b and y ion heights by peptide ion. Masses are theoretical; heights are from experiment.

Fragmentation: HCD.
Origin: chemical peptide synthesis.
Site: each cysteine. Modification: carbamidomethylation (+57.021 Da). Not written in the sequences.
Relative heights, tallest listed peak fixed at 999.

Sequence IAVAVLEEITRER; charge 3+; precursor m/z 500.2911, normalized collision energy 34
175.119	120	y1
185.128	330	b2
284.197	70	b3
304.162	20	y2
337.701	40	y5++
355.234	20	b4
402.222	90	y6++
466.743	60	y7++
523.285	240	y8++
561.310	20	y4
572.820	380	y9++
608.338	829	y10++
657.872	999	y11++
674.394	30	y5
693.391	759	y12++
803.437	30	y6
932.480	30	y7
1045.564	30	y8

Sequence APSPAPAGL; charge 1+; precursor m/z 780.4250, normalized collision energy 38
132.102	30	y1
169.097	809	b2
189.123	50	y2
256.129	270	b3
260.160	120	y3
353.182	260	b4
357.213	999	y4
424.219	130	b5
428.250	100	y5
521.272	10	b6
525.303	110	y6
612.335	10	y7
709.388	20	y8

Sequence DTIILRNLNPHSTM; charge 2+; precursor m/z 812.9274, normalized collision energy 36
150.058	40	y1
217.082	170	b2
251.106	30	y2
330.166	230	b3
338.138	20	y3
413.743	30	b7++
443.250	130	b4
470.285	50	b8++
475.197	170	y4
527.306	90	b9++
556.334	20	b5
572.250	290	y5
575.833	50	b10++
644.362	160	b11++
648.348	20	y11++
686.293	20	y6
687.878	150	b12++
712.435	70	b6
738.402	40	b13++
755.414	10	y13++
826.478	110	b7
939.562	180	b8
1053.605	999	b9
1069.521	40	y9
1150.658	30	b10
1182.605	40	y10
1287.717	20	b11
1295.689	20	y11

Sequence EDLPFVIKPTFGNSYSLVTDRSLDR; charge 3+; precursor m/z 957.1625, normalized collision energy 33
175.119	353	y1
245.077	172	b2
290.146	20	y2
323.685	81	y5++
358.161	71	b3
455.214	40	b4
490.262	50	y4
602.282	71	b5
646.363	40	y5
701.350	61	b6
791.895	61	y14++
814.435	20	b7
865.429	50	y15++
915.953	61	y16++
964.479	999	y17++
1028.526	383	y18++
1085.069	262	y19++
1134.603	91	y20++
1208.137	61	y21++
1256.663	91	y22++

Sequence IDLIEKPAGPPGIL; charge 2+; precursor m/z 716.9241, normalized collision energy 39
132.102	90	y1
229.118	999	b2
245.186	90	y2
342.202	779	b3
399.260	200	y4
455.286	60	b4
496.313	629	y5
553.334	120	y6
584.329	40	b5
624.372	10	y7
712.424	20	b6
721.424	200	y8
809.477	10	b7
849.519	110	y9
880.514	10	b8
937.535	60	b9
978.562	100	y10
1091.646	50	y11
1188.662	50	b12
1204.730	20	y12
1319.757	10	y13

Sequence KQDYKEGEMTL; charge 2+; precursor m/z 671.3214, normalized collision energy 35
132.102	333	y1
233.150	999	y2
257.161	200	b2
364.190	67	y3
372.188	300	b3
489.730	100	b8++
535.251	300	b4
555.250	133	b9++
605.774	33	b10++
607.274	67	y10++
663.346	200	b5
792.389	100	b6
807.392	133	y7
849.410	67	b7
970.455	133	y8
978.453	233	b8
1085.482	200	y9
1109.493	166	b9
1213.541	100	y10

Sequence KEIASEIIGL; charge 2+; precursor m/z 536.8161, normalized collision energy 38
132.102	829	y1
189.123	899	y2
258.145	140	b2
302.207	100	y3
371.229	230	b3
442.266	180	b4
529.298	90	b5
658.341	999	b6
771.425	829	b7
884.509	60	b8
941.530	50	b9